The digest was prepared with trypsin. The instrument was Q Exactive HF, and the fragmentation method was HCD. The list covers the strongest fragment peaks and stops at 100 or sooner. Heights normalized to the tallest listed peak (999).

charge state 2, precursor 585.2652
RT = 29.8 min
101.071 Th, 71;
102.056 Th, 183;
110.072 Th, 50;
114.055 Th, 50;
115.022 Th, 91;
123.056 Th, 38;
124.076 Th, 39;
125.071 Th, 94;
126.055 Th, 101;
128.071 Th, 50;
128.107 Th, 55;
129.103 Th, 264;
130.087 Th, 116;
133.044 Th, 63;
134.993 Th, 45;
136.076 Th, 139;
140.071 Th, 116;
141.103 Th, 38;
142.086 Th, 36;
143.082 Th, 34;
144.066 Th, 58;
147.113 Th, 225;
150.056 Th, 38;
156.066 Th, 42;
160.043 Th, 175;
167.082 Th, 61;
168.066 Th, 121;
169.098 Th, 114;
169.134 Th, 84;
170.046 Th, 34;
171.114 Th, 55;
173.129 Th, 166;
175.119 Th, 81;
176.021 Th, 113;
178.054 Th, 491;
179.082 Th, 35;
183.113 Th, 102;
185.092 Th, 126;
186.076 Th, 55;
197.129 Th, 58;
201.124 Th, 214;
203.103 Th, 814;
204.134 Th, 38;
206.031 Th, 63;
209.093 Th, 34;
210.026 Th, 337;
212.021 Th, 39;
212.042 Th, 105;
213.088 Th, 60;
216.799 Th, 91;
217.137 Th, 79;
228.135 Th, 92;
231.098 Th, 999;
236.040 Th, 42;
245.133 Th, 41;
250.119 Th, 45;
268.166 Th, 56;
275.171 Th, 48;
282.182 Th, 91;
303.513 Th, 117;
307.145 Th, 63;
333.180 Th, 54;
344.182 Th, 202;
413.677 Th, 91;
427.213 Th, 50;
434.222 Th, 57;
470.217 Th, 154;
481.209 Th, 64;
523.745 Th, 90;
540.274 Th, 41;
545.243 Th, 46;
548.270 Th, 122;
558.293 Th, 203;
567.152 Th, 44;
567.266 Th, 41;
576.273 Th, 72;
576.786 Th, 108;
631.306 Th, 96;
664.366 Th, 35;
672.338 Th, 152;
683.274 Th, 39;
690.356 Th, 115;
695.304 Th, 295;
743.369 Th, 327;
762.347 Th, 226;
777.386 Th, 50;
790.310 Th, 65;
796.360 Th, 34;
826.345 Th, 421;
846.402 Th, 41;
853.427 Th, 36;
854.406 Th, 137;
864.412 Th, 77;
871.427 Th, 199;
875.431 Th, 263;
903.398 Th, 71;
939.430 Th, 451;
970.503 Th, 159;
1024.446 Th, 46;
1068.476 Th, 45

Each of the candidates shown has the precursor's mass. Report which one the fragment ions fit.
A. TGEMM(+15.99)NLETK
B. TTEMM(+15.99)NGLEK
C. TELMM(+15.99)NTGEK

C, namely TELMM(+15.99)NTGEK. Matching b and y ions: 2 for A, 3 for B and 12 for C.

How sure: 98%
Assignments: 102.056 [imm. E], 129.103 [y1-H2O], 130.087 [y1-NH3], 147.113 [y1], 203.103 [a2], 213.088 [b2-H2O], 231.098 [b2], 333.180 [y3], 344.182 [b3], 413.677 [y7++], 434.222 [y4], 470.217 [y8++], 548.270 [y5], 631.306 [y6-CH4SO], 695.304 [y6], 762.347 [y7-CH4SO], 826.345 [y7], 875.431 [y8-CH4SO], 939.430 [y8], 1068.476 [y9]